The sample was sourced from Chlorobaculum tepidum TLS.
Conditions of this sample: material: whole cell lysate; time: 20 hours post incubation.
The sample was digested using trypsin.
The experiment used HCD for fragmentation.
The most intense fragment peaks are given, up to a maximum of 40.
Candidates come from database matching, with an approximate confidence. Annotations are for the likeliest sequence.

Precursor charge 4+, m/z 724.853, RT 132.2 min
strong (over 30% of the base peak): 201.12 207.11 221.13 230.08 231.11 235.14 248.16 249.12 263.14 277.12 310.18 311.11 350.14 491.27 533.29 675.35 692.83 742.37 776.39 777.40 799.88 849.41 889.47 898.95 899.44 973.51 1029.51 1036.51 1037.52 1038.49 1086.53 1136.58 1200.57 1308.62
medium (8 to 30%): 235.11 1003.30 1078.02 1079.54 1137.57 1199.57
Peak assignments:
mz,ion
799.88,y14²⁺
491.27,y8²⁺
742.37,y13²⁺
849.41,y15²⁺
235.14,a2
692.83,y12²⁺
1200.57,y22²⁺
350.14,int SFD
263.14,b2
1086.53,y20²⁺
898.95,y16²⁺
1029.51,y19²⁺
1308.62,y24-H2O²⁺
1199.57,b11
1078.02,y20-NH3²⁺
Call: VYSFDINGGFVVDVNSSDHESRPVTR 0.90
Monoisotopic mass: 2895.3787 Da; Intensity explained: 41%; Taxon: Chlorobaculum tepidum; Measured neutral mass: 2895.383 Da